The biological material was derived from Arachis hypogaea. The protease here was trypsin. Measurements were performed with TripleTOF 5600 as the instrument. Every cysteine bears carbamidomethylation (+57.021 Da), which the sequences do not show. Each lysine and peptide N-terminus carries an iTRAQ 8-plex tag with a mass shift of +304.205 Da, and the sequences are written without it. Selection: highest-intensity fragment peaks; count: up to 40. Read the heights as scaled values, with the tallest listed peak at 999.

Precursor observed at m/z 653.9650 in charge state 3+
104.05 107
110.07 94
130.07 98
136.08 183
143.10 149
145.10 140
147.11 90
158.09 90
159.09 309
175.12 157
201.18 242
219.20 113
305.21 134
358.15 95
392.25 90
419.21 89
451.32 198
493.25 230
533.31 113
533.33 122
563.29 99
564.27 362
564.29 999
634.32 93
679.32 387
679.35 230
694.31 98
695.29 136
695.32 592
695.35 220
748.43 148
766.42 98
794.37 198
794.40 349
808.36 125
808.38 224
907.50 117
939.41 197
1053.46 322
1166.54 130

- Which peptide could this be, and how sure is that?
  * SGDMVINMEWGNFR, 99%

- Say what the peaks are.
  104.05 is imm(M), 158.09 is y1-NH3, 159.09 is imm(W), 175.12 is y1, 305.21 is intact tag, 358.15 is WGN internal, 392.25 is b1, 419.21 is y3-NH3, 493.25 is y4, 564.29 is b3, 695.32 is b4, 794.40 is b5, 808.36 is y6, 939.41 is y7, 1053.46 is y8, 1166.54 is y9

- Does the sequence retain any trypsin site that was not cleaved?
  It has none.

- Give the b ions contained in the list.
  b1, b3, b4 and b5.

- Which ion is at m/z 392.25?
  The peak at m/z 392.25 belongs to b1, i.e. the first residue (S), charge 1+.